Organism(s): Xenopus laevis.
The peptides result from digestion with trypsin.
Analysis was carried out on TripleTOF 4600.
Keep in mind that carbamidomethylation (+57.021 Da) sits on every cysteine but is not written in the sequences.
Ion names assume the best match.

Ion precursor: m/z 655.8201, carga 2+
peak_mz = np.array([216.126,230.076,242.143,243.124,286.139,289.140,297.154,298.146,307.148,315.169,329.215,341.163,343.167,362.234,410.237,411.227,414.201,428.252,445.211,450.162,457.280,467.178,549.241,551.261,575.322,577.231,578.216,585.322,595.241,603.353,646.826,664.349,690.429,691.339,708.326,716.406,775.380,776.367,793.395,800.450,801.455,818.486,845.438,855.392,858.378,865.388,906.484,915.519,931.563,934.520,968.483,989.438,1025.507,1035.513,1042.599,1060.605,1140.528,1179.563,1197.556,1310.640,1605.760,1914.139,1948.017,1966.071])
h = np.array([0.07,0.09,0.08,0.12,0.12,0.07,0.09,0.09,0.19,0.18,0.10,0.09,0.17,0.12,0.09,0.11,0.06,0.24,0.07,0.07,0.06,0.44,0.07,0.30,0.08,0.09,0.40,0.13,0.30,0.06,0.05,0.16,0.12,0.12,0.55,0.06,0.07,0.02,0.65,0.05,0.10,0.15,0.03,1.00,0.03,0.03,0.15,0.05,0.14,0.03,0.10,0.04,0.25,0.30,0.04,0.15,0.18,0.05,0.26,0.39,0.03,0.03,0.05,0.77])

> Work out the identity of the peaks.
286.14 [b3], 307.15 [y2], 315.17 [a4], 343.17 [b4], 467.18 [y3], 577.23 [y4-H2O], 578.22 [y4-NH3], 595.24 [y4], 646.83 [parent-H2O++], 708.33 [y5], 716.41 [b7], 855.39 [y6], 968.48 [y7], 1025.51 [y8], 1140.53 [y9], 1197.56 [y10], 1310.64 [parent]

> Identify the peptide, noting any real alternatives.
LGDGLFLQCCK - 99%

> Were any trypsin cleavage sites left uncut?
No missed cleavages.

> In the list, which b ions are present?
b3, b4 and b7.

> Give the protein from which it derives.
Isocitrate dehydrogenase [NAD] subunit, mitochondrial (XELAEV_18041787mg, A0A974C2M7), residues 286 to 296 (not unique: other genes encoding it, 3).